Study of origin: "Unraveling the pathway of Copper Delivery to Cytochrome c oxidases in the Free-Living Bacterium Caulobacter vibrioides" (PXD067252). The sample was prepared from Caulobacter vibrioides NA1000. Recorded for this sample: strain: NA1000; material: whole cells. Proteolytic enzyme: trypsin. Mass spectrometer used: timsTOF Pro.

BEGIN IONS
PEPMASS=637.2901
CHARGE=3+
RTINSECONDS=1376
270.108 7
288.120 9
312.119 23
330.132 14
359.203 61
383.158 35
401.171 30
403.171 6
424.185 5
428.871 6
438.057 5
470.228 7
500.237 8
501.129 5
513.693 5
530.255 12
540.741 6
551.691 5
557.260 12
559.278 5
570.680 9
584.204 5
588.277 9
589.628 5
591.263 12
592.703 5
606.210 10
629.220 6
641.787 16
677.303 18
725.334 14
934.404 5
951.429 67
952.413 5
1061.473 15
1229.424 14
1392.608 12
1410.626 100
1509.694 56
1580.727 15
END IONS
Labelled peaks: y3 +PSR = 359.203; y6 +GGD = 588.277; y7 +H = 725.334; y9 +PE = 951.429; y10^2 +E = 540.741; y11^2 +T = 591.263; y12^2 +T = 641.787; y13^2 +A = 677.303; y14 +G = 1410.626; y15 +V = 1509.694; y16 +A = 1580.727; b3 +[+42.0106]-ADT = 330.132; b4 +A = 401.171; b5 +V = 500.237; b6 +G = 557.260; y9-17 = 934.404; y14-18 = 1392.608; b3-18 = 312.119; b4-18 = 383.158; int GDP = 270.108; int DTA = 288.120
Putative IDs:
#1 [+42.0106]-ADTAVGATTEPEHGGDPSR: 0.99
Mods: acetylation on the N-terminus; Formula: C77H120N24O33; Monoisotopic mass: 1908.8450 Da; Explained intensity: 80%; Cleavages seen: 11 of 18; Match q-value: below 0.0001; Protein: Ubiquinol-cytochrome c reductase iron-sulfur subunit (CCNA_00505, A0A0H3C5K1); Protein positions: 2-20; Protein's organism: Caulobacter vibrioides; Residues the ladder does not order: A1-T3, P11-E12, G14-D16, P17-R19